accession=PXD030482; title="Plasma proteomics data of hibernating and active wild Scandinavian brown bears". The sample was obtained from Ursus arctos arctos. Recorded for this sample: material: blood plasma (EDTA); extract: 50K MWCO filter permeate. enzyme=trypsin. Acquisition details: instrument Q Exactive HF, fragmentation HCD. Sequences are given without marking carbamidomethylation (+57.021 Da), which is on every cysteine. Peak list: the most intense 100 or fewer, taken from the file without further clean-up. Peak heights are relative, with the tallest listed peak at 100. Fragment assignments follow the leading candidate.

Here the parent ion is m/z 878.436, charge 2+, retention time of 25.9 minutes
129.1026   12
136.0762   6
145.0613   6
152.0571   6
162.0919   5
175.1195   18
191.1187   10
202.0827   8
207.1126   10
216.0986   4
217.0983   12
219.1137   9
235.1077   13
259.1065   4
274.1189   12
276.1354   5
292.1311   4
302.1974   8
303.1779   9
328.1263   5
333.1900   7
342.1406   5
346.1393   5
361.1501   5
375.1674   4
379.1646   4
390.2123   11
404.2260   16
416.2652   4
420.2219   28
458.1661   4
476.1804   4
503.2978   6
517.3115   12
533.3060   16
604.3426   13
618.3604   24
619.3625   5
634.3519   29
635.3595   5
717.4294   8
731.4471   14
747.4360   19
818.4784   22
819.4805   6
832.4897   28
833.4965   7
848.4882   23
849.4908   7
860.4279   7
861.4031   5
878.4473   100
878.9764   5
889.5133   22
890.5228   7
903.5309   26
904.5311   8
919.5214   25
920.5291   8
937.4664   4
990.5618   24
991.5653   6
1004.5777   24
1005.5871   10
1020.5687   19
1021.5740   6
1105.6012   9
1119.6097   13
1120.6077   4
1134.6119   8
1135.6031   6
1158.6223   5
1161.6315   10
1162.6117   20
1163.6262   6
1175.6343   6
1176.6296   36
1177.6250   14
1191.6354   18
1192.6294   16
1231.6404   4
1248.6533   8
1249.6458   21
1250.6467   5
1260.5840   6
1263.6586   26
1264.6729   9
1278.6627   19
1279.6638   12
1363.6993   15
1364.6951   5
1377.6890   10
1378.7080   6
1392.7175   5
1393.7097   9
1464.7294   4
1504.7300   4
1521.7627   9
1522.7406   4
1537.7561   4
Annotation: 175.12 [y1], 333.19 [y3], 420.22 [y4], 533.31 [y5], 634.35 [y6], 747.44 [y7], 848.49 [y8], 919.52 [y9], 1020.57 [y10], 1134.61 [y11], 1191.64 [y12], 1278.66 [y13], 1393.71 [y14], 1537.76 [y16], 219.11 [b2], 276.14 [b3], 191.12 [a2], 216.10 [internal AGS], 259.11 [internal SGN], 635.36 [y6 M+1], 849.49 [y8 M+1], 920.53 [y9 M+1], 1021.57 [y10 M+1], 1192.63 [y12 M+1], 1279.66 [y13 M+1]
Suggested sequence: FAGSN[Deamidated]SGNTATLTISGTR, 55%; or FAGSNSGNTATLTISGTR picked at isotope +1, 20%
Either deamidation, or the instrument picked a heavier isotope.
Neutral mass: 1754.857 Da